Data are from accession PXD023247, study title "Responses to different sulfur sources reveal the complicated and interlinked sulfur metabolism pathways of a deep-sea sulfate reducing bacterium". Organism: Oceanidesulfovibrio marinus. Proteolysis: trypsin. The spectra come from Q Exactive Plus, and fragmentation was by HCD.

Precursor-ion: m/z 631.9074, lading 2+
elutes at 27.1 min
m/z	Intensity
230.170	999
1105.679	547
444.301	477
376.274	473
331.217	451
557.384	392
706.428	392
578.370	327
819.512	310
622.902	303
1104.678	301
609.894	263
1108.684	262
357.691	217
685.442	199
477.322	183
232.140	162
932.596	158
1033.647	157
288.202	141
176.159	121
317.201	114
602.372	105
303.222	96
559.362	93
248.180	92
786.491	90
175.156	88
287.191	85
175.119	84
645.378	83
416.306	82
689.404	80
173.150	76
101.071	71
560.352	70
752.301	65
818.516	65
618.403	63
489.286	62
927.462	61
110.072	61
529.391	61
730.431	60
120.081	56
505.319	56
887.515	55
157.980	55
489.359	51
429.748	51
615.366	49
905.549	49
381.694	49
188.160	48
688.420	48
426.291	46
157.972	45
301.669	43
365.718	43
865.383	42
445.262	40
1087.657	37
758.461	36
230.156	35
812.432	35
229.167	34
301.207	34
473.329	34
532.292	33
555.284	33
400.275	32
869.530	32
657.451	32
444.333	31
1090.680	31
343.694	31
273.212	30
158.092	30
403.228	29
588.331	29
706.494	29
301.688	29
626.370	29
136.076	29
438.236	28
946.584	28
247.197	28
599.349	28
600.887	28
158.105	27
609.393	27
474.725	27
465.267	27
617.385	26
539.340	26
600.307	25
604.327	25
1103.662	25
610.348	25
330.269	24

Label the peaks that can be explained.
| m/z | ion |
|---|---|
| 376.274 | y1 +K[TMT6plex] |
| 477.322 | y2 +T |
| 578.370 | y3 +T |
| 706.428 | y4 +Q |
| 819.512 | y5 +I |
| 932.596 | y6 +L |
| 331.217 | b1 +[TMT6plex]-T |
| 444.301 | b2 +L |
| 557.384 | b3 +I |
| 685.442 | b4 +Q |
| 786.491 | b5 +T |
| 688.420 | y4-H2O |
| 689.404 | y4-NH3 |
| 426.291 | b2-H2O |
| 869.530 | b6-H2O |
| 303.222 | a1 |
| 416.306 | a2 |
| 529.391 | a3 |
| 657.451 | a4 |
| 622.902 | p-H2O++ |
| 101.071 | imm. Q |
| 230.170 | whole tag |

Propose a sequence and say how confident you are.
[TMT6plex]-TLIQTTK[TMT6plex]
Confidence: confident
Close rivals: none close
Likely co-fragmented peptide: [TMT6plex]-SQSLLEK[TMT6plex]/2 at m/z 631.89, with b2 445.262, y2 505.319, b3 532.292, y3 618.403, b4 645.378, b5 758.461, y5 818.516